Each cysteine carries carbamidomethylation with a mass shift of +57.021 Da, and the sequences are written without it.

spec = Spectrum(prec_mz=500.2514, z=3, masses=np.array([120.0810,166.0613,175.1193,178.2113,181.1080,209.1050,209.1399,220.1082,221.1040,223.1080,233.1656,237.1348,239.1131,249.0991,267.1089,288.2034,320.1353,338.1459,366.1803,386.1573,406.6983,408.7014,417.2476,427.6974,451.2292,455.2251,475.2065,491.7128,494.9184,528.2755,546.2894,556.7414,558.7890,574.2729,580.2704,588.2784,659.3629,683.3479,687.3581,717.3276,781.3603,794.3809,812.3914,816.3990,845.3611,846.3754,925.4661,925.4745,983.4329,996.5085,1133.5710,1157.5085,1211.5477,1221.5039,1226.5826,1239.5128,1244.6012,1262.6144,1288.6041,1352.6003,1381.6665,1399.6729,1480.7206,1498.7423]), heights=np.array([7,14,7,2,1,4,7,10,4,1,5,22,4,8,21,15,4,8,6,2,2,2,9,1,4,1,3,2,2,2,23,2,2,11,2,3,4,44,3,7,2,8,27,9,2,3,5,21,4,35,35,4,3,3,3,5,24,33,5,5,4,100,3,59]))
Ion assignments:
ion	m/z
y11	1399.6729
prec	1498.7423
y5	683.3479
y9	1133.5710
y8	996.5085
y10	1262.6144
y6	812.3914
y10-H2O	1244.6012
y4	546.2894
b2	237.1348
internal-HE	267.1089
y7	925.4745
y2	288.2034
b5	574.2729
b7	816.3990
y3	417.2476
internal-EHA	338.1459
y6-H2O	794.3809
internal-HE-H2O	249.0991
a2	209.1399
y1	175.1193
b3	366.1803
internal-HA	209.1050
y11-H2O	1381.6665
internal-EHAI	451.2292
a6	659.3629
internal-HE-CO	239.1131
internal-EHA-H2O	320.1353
b10	1211.5477
b6	687.3581
internal-HEHA	475.2065
y6(2+)	406.6983
b7(2+)	408.7014
y4-H2O	528.2755
internal-HA-CO	181.1080
Top candidate: VHEHAIEHEEIR
How sure: 99%
Competing matches: none in contention
Modified residues: none
Bond coverage: 11 of 11
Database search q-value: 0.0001
Source protein: 39S ribosomal protein L48, mitochondrial (LOC113497204, A0A7E5VWE3)
Protein positions: 155-166
Measured neutral mass: 1497.732 Da

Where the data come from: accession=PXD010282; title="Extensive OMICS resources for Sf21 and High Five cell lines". Species listed for the study: Spodoptera frugiperda and Trichoplusia ni. Conditions of this sample: strain: High Five; material: cells; extract: tryptic peptides, high pH reversed-phase prefractionated; method: MaxQuant Andromeda peak list, HCD FTMS. Enzyme: trypsin. The software merged each recognised isotope cluster into one peak at charge 1.